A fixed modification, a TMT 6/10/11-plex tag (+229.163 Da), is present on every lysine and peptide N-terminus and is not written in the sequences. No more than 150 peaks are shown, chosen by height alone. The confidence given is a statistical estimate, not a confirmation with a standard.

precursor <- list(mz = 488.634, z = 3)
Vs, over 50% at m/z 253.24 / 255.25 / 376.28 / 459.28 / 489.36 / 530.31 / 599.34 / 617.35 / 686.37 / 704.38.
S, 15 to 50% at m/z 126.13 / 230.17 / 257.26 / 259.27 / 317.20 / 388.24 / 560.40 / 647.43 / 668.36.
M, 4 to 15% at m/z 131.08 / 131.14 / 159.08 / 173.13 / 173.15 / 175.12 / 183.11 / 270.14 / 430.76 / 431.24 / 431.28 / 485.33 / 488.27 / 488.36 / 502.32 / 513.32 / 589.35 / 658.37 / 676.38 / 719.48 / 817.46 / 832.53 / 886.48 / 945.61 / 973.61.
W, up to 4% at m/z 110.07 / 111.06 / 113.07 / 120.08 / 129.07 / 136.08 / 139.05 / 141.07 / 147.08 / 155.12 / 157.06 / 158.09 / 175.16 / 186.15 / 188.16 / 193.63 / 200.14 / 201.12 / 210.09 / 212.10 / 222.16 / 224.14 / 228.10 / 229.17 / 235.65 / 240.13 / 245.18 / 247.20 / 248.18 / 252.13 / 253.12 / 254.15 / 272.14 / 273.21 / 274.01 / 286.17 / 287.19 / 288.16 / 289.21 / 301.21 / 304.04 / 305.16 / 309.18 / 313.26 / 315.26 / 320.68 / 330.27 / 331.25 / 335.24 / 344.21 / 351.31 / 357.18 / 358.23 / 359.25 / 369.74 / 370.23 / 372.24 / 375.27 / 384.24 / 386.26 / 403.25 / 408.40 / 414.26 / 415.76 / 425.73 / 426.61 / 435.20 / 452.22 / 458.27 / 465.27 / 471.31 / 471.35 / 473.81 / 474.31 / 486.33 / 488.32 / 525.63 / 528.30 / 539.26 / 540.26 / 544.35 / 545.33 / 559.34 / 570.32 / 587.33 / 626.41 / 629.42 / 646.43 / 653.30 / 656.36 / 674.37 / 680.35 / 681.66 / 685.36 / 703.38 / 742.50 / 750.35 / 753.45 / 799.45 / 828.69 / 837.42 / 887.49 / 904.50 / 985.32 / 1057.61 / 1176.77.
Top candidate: SAAASSLSALK [99%]
PTMs: only the fixed ones | Chemical formula: C58[13C]8H116N14[15N]2O20 | Theoretical neutral mass: 1462.8761 Da | Share of listed intensity explained: 61% | Backbone bonds with an ion: 10 of 10 | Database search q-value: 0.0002 | Measured neutral mass: 1462.880 Da | Stretches of unproven order: none
Fragment matches:
126.13 → tag reporter
131.08 → internal-AS-CO
131.14 → tag reporter
141.07 → internal-AS-H2O
159.08 → internal-AS
173.13 → internal-SL-CO
183.11 → internal-SL-H2O
201.12 → internal-SL
230.17 → tag ion
245.18 → y2++
270.14 → internal-SSL-H2O
288.16 → internal-SSL
289.21 → a1
317.20 → b1
359.25 → y1-NH3
370.23 → b2-H2O
372.24 → y5-NH3++
376.28 → y1
388.24 → b2
415.76 → y6-NH3++
431.28 → a3
459.28 → b3
471.35 → y2-H2O
502.32 → a4
530.31 → b4
560.40 → y3
589.35 → a5
599.34 → b5-H2O
617.35 → b5
629.42 → y4-H2O
647.43 → y4
676.38 → a6
686.37 → b6-H2O
704.38 → b6
742.50 → y5-H2O
799.45 → b7-H2O
817.46 → b7
886.48 → b8-H2O
887.49 → b8-H2O M+1
904.50 → b8
Probable co-eluting peptide: SPVLSANIYNR, 3+, precursor 488.28. Ions: y1 175.12, b2 414.26, y3 452.22, b3 513.32, b4 626.41, y7 837.42

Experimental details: Sample from Lathyrus oleraceus subsp. oleraceus. The sample: material: seed protein isolate. Protease used: trypsin. The peptides were measured on Q Exactive.